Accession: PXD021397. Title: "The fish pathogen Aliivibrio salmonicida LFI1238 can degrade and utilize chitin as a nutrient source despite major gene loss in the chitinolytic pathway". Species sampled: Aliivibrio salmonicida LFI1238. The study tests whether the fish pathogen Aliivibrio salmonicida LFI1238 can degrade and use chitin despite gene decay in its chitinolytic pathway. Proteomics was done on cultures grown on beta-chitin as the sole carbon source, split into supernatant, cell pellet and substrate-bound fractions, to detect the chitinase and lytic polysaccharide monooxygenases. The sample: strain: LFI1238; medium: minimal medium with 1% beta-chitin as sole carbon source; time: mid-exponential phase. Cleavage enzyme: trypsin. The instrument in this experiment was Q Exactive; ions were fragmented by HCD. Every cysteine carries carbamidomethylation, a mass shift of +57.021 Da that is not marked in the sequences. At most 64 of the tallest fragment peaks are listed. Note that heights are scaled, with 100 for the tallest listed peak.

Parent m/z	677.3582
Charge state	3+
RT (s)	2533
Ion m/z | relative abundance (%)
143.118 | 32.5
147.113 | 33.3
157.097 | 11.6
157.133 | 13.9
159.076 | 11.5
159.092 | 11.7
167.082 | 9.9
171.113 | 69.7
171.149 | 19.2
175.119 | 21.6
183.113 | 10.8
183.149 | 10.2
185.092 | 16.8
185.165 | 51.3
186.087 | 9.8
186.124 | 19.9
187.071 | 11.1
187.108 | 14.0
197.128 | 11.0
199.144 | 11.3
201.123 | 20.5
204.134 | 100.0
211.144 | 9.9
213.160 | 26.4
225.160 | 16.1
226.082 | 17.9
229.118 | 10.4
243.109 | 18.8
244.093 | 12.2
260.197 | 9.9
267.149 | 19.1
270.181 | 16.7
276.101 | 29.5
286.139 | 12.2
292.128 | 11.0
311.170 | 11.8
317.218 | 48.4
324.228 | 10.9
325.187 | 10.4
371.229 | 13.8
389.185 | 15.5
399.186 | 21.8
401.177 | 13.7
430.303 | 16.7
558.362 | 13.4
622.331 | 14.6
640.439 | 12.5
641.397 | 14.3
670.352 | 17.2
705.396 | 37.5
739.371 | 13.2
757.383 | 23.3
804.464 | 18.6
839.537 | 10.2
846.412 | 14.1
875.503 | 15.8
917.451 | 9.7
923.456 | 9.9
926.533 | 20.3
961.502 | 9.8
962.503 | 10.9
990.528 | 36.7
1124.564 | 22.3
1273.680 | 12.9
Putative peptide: VAVTGGGQSPSVDAVM(ox)QLIGK
How sure: high, 99%
Mods: oxidation on M16 | Formula: C86H148N24O30S | Monoisotopic mass: 2029.0514 Da | Precursor mass error: +0.7 ppm | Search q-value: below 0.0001 | Protein match: Glutamate--tRNA ligase (gltX, B6EJQ3) | Protein positions: 433-453 | Species: Aliivibrio salmonicida | Observed mass: 2029.053 Da
Ion assignments:
- a2, 143.118
- y1, 147.113
- int. SP-CO, 157.097
- int. TG, 159.076
- int. SP-H2O, 167.082
- b2, 171.113
- int. VT-H2O, 183.113
- int. SP, 185.092
- int. GQ, 186.087
- y2-H2O, 186.124
- int. DA, 187.071
- y2-NH3, 187.108
- int. VT, 201.123
- y2, 204.134
- int. GGQ, 243.109
- b3, 270.181
- int. M(ox)Q, 276.101
- int. VDA, 286.139
- y3, 317.218
- b4, 371.229
- int. M(ox)QL, 389.185
- int. PSVD, 399.186
- y4, 430.303
- y5, 558.362
- y6-CH4SO, 641.397
- b8, 670.352
- y6, 705.396
- b9-H2O, 739.371
- b9, 757.383
- y7, 804.464
- y8, 875.503
- b11-H2O, 923.456
- y9-CH4SO, 926.533
- y9, 990.528
- y12, 1273.680